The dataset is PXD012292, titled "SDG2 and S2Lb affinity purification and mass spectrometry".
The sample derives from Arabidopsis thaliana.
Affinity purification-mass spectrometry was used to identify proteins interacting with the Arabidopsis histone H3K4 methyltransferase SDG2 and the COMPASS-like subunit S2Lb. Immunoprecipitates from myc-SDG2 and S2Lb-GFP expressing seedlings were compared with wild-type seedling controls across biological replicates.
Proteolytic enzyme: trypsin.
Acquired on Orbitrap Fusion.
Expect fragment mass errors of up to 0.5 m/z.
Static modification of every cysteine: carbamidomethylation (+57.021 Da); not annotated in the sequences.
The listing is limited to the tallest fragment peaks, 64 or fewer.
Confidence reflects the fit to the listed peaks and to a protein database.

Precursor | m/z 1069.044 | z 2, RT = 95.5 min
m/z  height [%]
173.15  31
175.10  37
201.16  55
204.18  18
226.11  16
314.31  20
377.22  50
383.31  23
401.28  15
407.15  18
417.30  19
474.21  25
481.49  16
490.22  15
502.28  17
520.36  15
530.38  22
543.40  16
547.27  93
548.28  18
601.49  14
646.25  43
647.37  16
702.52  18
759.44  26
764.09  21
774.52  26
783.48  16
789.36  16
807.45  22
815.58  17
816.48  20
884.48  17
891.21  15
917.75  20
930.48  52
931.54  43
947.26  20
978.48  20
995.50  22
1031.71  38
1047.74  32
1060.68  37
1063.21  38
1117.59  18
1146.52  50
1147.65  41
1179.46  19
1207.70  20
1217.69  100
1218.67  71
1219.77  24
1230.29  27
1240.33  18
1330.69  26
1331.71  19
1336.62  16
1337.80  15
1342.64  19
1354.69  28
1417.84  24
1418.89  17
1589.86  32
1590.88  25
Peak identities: 175.10 = y1, 377.22 = y3, 490.22 = y4, 547.27 = y5, 646.25 = y6, 759.44 = y7, 930.48 = y9, 1031.71 = y10, 1146.52 = y11, 1217.69 = y12, 1330.69 = y13, 1417.84 = y14, 1589.86 = y16, 201.16 = b2, 314.31 = b3, 401.28 = b4, 548.28 = b5, 807.45 = b8, 1207.70 = b12, 383.31 = b4-18, 530.38 = b5-18, 789.36 = b8-18, 173.15 = a2, 520.36 = a5, 647.37 = y6+i, 1147.65 = y11+i, 1218.67 = y12+i, 1331.71 = y13+i, 1418.89 = y14+i
Best match: SIISFGDSIADTGNLVGLSDR (0.99)
Calculated mass: 2136.0699 Da; Share of listed intensity explained: 57%; Cleavages seen: 16 of 20; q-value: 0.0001; Precursor neutral mass: 2136.073 Da